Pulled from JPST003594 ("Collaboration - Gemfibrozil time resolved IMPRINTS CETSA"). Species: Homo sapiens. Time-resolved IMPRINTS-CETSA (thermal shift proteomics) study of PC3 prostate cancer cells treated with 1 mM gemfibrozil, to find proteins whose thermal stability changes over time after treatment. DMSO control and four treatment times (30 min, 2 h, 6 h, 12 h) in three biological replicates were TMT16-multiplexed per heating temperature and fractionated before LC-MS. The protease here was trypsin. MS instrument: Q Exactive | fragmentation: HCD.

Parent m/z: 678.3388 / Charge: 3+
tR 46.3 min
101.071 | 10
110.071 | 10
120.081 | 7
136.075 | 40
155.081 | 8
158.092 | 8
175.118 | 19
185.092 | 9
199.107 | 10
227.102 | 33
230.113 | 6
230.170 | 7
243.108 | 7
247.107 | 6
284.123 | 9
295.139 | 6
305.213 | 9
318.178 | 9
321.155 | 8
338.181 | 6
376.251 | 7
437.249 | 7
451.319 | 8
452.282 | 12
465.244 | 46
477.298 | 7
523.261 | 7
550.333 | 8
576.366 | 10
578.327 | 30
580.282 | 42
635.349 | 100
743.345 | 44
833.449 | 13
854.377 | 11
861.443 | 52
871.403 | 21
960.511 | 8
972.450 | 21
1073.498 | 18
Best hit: [TMTpro]-C[Carbamidomethyl]LGPEVTTQYGGQYR [confident]
Modified residues: a TMTpro tag on the N-terminus and carbamidomethylation on C1 | Calculated mass: 2032.0009 Da | Explained intensity: 86% | Taxon: Homo sapiens | Neutral mass: 2031.995 Da | Peptide ends: one end was not made by the enzyme
Peak identities:
imm. Q: 101.07
imm. Y: 136.08
int GP: 155.08
y1-17: 158.09
y1: 175.12
int PE-28: 199.11
int PE: 227.10
int TQ: 230.11
int GGQ: 243.11
int GPE: 284.12
whole tag: 305.21
y2-17: 321.16
y2: 338.18
a1: 437.25
b1: 465.24
y4: 523.26
a2: 550.33
b2: 578.33
y5: 580.28
b3: 635.35
y6: 743.35
a5: 833.45
y7-17: 854.38
b5: 861.44
y7: 871.40
b6: 960.51
y8: 972.45
y9: 1073.50